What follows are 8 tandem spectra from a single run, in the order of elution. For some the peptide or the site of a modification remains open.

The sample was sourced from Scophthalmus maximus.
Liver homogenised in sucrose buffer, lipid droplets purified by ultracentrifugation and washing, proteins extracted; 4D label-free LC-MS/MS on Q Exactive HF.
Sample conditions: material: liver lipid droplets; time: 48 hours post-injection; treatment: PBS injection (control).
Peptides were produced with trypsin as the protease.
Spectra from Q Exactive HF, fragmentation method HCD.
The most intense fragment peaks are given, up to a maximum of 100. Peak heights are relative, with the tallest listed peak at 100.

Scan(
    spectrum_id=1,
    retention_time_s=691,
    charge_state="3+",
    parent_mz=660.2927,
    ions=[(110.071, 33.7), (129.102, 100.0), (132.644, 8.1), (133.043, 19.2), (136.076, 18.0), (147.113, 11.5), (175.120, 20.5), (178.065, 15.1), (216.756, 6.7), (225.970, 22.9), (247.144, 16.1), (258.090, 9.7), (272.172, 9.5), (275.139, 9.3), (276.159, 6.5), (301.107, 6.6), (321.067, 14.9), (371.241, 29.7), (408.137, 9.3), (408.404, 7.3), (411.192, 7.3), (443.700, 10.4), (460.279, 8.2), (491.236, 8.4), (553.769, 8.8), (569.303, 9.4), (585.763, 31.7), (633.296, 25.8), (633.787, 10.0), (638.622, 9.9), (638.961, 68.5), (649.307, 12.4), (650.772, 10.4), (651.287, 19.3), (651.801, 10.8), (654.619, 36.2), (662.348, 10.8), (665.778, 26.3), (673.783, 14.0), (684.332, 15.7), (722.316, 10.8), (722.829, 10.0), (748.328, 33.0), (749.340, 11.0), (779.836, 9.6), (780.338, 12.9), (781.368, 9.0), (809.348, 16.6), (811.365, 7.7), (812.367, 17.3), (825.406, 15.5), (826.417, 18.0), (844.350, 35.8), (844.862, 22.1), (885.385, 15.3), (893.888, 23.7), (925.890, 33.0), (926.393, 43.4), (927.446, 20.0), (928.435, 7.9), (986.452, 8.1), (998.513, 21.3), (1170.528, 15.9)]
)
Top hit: KYEDIC[Carbamidomethyl]PSTHN[Deamidated]M[Oxidation]DVPR
Estimated probability: 0.99
Modifications: carbamidomethylation on C6, deamidation on N11 and oxidation on M12
Peak labels: 638.961 = prec-CH4SO^3, 926.393 = y15^2 isotope, 654.619 = prec-NH3^3, 844.350 = y14^2, 110.071 = imm. H, 925.890 = y15^2, 748.328 = y6, 585.763 = y10^2, 371.241 = y3, 665.778 = y11^2, 633.296 = y5, 893.888 = b15-H2O^2, 175.120 = y1, 133.043 = imm. C(cam), 136.076 = imm. Y, 809.348 = b6, 1170.528 = y10, 684.332 = y6-CH4SO, 885.385 = y7, 673.783 = b11^2, 780.338 = y13^2 isotope, 649.307 = b5, 722.316 = y12^2, 258.090 = int(C[Carbamidomethyl]P), 779.836 = y13^2, 272.172 = y2, 569.303 = y5-CH4SO, 275.139 = b2-NH3, 408.137 = int(YED), 986.452 = y8

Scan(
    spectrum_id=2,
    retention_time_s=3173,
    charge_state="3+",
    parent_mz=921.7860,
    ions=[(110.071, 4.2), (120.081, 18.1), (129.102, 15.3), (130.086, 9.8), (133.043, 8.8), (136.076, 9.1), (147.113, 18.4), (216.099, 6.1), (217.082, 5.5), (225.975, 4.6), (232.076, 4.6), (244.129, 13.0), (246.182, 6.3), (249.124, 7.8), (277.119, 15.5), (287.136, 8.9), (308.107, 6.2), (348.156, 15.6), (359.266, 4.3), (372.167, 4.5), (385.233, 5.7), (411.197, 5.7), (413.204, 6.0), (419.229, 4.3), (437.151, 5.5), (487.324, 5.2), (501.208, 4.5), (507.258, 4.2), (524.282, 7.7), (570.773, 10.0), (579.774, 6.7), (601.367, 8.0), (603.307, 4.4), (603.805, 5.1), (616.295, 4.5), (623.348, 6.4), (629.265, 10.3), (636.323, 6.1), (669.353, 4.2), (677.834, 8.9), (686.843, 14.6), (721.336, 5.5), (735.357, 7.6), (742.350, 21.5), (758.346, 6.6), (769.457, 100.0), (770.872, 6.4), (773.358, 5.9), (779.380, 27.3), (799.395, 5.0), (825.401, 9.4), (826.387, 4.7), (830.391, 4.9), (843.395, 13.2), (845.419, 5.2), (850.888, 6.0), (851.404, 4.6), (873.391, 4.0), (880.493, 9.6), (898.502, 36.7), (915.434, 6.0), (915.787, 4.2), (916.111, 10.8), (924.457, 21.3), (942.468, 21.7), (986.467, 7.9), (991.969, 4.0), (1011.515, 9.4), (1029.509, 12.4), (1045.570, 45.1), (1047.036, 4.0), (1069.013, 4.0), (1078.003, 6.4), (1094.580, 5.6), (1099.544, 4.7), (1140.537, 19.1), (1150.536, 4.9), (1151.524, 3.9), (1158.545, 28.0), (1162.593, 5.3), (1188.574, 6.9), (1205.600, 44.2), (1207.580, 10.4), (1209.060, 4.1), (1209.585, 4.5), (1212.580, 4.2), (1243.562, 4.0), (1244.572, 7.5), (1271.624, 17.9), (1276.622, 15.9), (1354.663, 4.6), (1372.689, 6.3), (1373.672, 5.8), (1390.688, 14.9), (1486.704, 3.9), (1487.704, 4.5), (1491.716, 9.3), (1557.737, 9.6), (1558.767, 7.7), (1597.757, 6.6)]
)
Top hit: AYHEQITVSEITNAC[Carbamidomethyl]FEPANQLVK selected as M+1
Estimated probability: 0.99
Modifications: carbamidomethylation on C15
Peak labels: 769.457 = y7, 1045.570 = y9, 1205.600 = y10, 898.502 = y8, 1158.545 = b10, 779.380 = b14^2, 942.468 = b8, 742.350 = b6, 924.457 = b8-H2O, 1140.537 = b10-H2O, 147.113 = y1, 120.081 = imm. F, 1271.624 = b11, 1276.622 = y11, 277.119 = int(FE), 129.102 = y1-H2O, 1390.688 = y12, 686.843 = b12^2, 843.395 = b7, 1029.509 = b9, 629.265 = b5, 570.773 = b10-H2O^2, 130.086 = y1-NH3, 1557.737 = b14, 880.493 = y8-H2O, 825.401 = b7-H2O, 1491.716 = y13, 136.076 = imm. Y, 287.136 = int(TNA), 677.834 = b12-H2O^2, 133.043 = imm. C(cam), 601.367 = y5, 249.124 = int(FE-CO), 524.282 = int(PANQL), 735.357 = b13-NH3^2, 1188.574 = y10-NH3, 579.774 = b10^2, 770.872 = b14-NH3^2, 623.348 = int(PANQLV), 246.182 = y2, 1372.689 = b12, 308.107 = int(C[Carbamidomethyl]F), 636.323 = b11^2, 216.099 = int(TN), 413.204 = b7-H2O^2, 850.888 = b15-NH3^2, 1373.672 = y12-NH3, 411.197 = int(PANQ), 385.233 = y7^2, 217.082 = int(SE), 437.151 = int(C[Carbamidomethyl]FE), 487.324 = y4, 603.805 = y10^2 isotope, 1354.663 = b12-H2O, 232.076 = int(AC[Carbamidomethyl]), 372.167 = b3, 501.208 = b4, 1487.704 = b13 isotope, 603.307 = y10^2, 359.266 = y3, 110.071 = imm. H, 915.787 = prec-NH3^3, 1486.704 = b13

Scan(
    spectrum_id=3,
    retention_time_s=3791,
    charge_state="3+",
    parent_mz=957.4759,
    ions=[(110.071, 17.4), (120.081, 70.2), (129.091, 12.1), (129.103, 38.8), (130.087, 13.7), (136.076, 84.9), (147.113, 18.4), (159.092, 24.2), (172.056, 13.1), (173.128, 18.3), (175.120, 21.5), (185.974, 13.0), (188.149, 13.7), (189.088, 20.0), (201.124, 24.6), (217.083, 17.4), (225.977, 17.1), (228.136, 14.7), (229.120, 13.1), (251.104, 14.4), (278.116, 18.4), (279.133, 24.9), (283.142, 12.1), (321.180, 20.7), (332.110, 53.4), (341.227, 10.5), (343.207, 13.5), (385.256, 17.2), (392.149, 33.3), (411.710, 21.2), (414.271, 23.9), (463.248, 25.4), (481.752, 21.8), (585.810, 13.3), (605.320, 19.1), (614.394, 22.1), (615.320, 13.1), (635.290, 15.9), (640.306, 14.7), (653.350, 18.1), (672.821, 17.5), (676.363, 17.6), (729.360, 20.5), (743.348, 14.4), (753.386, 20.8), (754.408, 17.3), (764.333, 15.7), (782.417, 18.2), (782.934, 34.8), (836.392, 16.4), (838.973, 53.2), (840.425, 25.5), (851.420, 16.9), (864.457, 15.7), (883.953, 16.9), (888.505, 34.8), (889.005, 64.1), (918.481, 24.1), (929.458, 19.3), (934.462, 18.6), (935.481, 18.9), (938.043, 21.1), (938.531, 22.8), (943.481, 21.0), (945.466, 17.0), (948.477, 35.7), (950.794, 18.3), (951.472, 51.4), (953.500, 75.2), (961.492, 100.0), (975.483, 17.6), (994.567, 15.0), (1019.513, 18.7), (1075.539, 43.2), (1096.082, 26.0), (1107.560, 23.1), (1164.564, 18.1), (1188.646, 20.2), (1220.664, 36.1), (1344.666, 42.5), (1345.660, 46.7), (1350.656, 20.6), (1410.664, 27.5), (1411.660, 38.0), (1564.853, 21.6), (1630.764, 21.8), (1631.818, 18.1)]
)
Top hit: RAPEADLSIFEDIGDYNPSTAAAAASSK selected as M+3
Estimated probability: 0.90
Modifications: none
Peak labels: 961.492 = y11, 136.076 = imm. Y, 953.500 = b9, 120.081 = imm. F, 1345.660 = b12 isotope, 1075.539 = y12, 1344.666 = b12, 129.103 = y1-H2O, 1411.660 = y15 isotope, 392.149 = int(FED), 1410.664 = y15, 840.425 = b8, 463.248 = y5, 411.710 = b8-H2O^2, 943.481 = y11-H2O, 753.386 = b7, 321.180 = y3, 729.360 = b13^2, 605.320 = y7, 935.481 = b9-H2O, 147.113 = y1, 950.794 = prec-NH3^3, 676.363 = y8, 672.821 = b12^2, 864.457 = y10, 640.306 = b6, 130.087 = y1-NH3, 615.320 = b11^2

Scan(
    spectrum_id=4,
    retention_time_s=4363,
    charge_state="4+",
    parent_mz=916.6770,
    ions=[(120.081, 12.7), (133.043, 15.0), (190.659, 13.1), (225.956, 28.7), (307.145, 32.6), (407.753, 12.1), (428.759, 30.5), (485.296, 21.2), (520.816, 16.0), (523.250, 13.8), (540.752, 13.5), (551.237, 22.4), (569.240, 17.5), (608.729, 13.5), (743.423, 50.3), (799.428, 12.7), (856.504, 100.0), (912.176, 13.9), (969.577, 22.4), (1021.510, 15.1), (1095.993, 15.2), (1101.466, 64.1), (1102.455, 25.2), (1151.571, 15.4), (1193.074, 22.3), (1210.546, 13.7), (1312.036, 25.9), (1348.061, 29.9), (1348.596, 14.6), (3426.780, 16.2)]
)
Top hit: RPYGVGLLIAGFDDM[Oxidation]GPHIFQTC[Carbamidomethyl]PSANYFDC[Carbamidomethyl]K selected as M+1
Estimated probability: 0.45
Other contenders: RPYGVGLLIAGFDDM[Oxidation]GPHIFQ[Deamidated]TC[Carbamidomethyl]PSANYFDC[Carbamidomethyl]K, probability 0.10
The extra dalton could be deamidation or an isotope peak.
Peak labels, taking the likeliest candidate: 856.504 = b8, 1101.466 = y9, 743.423 = b7, 307.145 = y2, 428.759 = b8^2, 1312.036 = y22^2, 969.577 = b9, 551.237 = y9^2, 1193.074 = b22-NH3^2, 485.296 = b9^2, 569.240 = y4, 520.816 = b10^2, 133.043 = imm. C(cam), 912.176 = prec-NH3^4, 120.081 = imm. F

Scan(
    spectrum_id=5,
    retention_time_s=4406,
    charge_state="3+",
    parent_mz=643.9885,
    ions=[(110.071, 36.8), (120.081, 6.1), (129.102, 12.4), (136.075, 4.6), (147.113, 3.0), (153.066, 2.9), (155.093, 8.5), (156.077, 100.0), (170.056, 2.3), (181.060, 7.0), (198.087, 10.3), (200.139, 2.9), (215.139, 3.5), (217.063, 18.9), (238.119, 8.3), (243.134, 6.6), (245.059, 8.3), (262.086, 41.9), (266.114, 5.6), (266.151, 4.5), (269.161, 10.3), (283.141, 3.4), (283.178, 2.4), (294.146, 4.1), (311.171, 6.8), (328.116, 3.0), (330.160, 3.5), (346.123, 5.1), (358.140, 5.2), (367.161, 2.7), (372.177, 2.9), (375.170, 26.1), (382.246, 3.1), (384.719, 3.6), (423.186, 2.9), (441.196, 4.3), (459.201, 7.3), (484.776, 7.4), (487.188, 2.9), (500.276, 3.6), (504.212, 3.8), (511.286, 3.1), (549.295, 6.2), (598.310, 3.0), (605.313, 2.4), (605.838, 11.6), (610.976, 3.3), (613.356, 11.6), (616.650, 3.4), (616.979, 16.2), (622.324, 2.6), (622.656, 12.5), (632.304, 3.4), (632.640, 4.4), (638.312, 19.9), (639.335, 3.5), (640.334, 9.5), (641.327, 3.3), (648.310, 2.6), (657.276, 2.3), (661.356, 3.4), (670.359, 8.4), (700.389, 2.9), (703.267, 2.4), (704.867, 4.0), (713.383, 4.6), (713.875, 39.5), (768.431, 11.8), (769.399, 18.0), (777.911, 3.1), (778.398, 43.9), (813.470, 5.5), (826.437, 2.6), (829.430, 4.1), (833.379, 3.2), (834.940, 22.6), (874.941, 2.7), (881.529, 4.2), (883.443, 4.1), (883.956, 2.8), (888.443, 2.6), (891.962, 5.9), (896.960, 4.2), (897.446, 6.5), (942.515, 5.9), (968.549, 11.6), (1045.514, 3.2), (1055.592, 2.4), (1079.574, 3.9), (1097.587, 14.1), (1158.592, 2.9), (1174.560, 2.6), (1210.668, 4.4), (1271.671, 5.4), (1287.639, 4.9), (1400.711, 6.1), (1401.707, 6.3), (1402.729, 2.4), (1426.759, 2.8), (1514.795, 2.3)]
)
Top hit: M[Oxidation]NLESEIESLKEELIH
Estimated probability: 0.99
Modifications: oxidation on M1
Peak labels: 156.077 = y1, 778.398 = y13^2, 262.086 = b2, 713.875 = y12^2, 110.071 = imm. H, 375.170 = b3, 834.940 = y14^2, 638.312 = prec-NH3^3, 769.399 = y13-H2O^2, 1097.587 = y9, 622.656 = prec-CH4SO^3, 768.431 = y6, 605.838 = y10^2, 968.549 = y8, 198.087 = b2-CH4SO, 269.161 = y2, 640.334 = y5, 670.359 = y11^2, 245.059 = b2-NH3, 484.776 = y8^2, 311.171 = b3-CH4SO, 243.134 = int(LE), 549.295 = y9^2, 891.962 = y15^2, 358.140 = b3-NH3, 346.123 = int(ESE), 1210.668 = y10, 883.443 = y15-NH3^2, 704.867 = y12-H2O^2, 1079.574 = y9-H2O, 504.212 = b4, 384.719 = y6^2, 500.276 = int(LKEE), 215.139 = int(LE-CO), 661.356 = y11-H2O^2, 833.379 = b7, 382.246 = y3, 511.286 = y4, 328.116 = int(ESE-H2O), 487.188 = b4-NH3, 372.177 = int(EIE), 1426.759 = y12, 622.324 = y5-H2O, 703.267 = b6-NH3

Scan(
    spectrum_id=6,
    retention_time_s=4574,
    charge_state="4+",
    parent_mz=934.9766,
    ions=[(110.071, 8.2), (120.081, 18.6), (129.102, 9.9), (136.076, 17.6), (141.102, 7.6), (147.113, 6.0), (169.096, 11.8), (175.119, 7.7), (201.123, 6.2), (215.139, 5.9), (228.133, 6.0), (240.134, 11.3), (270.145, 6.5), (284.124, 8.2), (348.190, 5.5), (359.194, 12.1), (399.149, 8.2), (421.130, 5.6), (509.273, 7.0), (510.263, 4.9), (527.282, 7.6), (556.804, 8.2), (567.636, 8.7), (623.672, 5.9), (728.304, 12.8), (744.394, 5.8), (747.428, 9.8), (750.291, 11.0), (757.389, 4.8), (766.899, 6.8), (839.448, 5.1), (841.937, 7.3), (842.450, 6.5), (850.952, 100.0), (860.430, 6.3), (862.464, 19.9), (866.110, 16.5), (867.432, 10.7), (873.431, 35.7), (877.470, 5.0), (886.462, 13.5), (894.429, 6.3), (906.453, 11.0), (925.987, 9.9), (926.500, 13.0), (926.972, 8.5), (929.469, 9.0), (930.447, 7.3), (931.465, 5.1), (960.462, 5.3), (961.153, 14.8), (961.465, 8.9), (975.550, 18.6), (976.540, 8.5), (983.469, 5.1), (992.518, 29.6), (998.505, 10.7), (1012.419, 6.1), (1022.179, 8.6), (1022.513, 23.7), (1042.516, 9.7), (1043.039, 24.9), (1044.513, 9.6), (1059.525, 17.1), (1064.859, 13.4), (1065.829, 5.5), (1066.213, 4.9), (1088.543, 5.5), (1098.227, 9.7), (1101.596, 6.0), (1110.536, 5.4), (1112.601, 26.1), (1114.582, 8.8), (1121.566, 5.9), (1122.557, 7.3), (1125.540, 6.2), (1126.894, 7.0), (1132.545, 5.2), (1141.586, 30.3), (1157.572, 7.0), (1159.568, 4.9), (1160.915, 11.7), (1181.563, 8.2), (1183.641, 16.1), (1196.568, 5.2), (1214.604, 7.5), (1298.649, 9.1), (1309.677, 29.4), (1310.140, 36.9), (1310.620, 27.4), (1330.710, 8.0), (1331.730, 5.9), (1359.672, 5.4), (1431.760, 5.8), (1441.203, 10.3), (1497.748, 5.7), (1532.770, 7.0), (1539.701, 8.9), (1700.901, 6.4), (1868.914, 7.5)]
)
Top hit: no confident match

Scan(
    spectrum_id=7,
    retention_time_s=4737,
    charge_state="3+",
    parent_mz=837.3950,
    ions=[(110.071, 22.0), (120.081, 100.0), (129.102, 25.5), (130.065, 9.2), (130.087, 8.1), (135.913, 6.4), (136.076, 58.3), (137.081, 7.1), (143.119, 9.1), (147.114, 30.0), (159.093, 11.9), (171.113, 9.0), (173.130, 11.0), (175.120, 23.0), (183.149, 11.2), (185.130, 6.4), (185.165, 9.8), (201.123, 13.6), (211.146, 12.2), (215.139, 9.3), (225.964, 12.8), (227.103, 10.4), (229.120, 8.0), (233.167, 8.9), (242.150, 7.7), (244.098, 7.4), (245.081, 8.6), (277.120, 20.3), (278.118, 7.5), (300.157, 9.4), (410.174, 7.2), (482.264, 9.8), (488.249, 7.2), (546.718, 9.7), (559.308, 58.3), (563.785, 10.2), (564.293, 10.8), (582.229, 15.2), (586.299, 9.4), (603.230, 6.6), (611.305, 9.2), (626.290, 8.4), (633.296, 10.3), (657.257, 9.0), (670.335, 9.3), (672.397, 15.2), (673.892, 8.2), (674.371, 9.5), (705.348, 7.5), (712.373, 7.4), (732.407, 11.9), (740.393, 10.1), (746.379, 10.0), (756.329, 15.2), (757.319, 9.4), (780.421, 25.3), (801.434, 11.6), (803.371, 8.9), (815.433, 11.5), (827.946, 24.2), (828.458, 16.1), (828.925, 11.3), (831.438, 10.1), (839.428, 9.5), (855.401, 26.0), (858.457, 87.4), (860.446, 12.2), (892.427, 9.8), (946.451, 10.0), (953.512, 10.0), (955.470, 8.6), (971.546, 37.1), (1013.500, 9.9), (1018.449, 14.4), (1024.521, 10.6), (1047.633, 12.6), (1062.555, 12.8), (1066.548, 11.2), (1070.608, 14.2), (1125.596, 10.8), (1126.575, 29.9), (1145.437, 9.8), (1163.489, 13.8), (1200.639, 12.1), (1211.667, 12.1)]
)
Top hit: ENM[Oxidation]TEDGIEGAFEVLGEIPESVK selected as M+1
Estimated probability: 0.90
Modifications: oxidation on M3
Peak labels: 120.081 = imm. F, 858.457 = y8, 559.308 = y5, 971.546 = y9, 147.114 = y1, 129.102 = y1-H2O, 672.397 = y6, 1070.608 = y10, 801.434 = y7, 1145.437 = b11-H2O, 300.157 = int(GIE), 130.087 = y1-NH3

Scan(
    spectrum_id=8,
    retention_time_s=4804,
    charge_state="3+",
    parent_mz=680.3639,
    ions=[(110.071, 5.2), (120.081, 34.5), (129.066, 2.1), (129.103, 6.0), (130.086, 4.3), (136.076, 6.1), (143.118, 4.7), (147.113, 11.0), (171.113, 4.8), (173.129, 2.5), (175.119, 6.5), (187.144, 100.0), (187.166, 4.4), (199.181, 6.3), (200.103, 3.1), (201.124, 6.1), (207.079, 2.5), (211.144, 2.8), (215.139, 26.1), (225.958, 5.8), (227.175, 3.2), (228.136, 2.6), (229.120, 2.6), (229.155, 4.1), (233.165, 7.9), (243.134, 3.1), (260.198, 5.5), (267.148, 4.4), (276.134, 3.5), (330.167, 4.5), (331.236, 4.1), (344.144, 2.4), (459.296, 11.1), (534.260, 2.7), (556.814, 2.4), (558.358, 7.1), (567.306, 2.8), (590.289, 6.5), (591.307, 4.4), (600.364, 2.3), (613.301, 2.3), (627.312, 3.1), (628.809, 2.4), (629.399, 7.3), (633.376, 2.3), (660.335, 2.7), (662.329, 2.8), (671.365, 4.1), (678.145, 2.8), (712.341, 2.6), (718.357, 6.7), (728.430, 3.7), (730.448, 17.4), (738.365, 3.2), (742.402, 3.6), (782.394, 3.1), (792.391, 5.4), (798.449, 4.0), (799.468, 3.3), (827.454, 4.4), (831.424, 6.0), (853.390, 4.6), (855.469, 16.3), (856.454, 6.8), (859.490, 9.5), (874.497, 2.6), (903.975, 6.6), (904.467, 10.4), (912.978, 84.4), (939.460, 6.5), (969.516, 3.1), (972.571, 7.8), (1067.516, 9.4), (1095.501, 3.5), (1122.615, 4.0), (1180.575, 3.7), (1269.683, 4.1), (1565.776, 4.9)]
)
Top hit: unassigned